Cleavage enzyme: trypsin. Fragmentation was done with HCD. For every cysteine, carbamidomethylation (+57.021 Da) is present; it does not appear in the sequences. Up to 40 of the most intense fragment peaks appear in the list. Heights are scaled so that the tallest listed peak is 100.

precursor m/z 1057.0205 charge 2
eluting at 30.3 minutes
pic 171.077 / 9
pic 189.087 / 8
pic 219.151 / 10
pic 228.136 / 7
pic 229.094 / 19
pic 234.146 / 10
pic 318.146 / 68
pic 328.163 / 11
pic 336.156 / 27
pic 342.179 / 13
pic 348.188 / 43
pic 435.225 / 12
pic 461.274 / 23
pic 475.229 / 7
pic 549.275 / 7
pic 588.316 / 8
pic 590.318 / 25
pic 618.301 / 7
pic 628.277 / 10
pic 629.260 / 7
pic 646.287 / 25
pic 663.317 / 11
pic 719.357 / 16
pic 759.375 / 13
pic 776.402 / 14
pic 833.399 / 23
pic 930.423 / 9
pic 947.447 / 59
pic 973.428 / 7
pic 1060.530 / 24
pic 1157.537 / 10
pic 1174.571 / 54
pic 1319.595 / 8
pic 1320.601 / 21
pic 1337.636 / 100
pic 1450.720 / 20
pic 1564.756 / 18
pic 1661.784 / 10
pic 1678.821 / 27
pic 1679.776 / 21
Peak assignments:
- y2 +SK, 234.146
- y3 +N, 348.188
- y4 +I, 461.274
- y5 +E, 590.318
- y6 +E, 719.357
- y7 +N, 833.399
- y8 +N, 947.447
- y9 +I, 1060.530
- y10 +N, 1174.571
- y11 +Y, 1337.636
- y12 +I, 1450.720
- y13 +N, 1564.756
- y14 +N, 1678.821
- b2 +ST, 189.087
- b3 +F, 336.156
- b4 +V, 435.225
- b5 +N, 549.275
- b6 +N, 663.317
- b7 +I, 776.402
- y8-NH3, 930.423
- y10-NH3, 1157.537
- y11-NH3, 1320.601
- y14-NH3, 1661.784
- b2-H2O, 171.077
- b3-H2O, 318.146
- b6-NH3, 646.287
- b7-NH3, 759.375
- internal NI, 228.136
- internal NN, 229.094
- internal VNN, 328.163
- internal NNI, 342.179
- internal FVNN, 475.229
Potential peptides:
1) STFVNNIYNINNEEINSK: 99%
PTMs: none; Monoisotopic mass: 2112.0124 Da; Precursor mass error: +6.7 ppm; Backbone bonds with an ion: 15 of 17; Observed mass: 2112.026 Da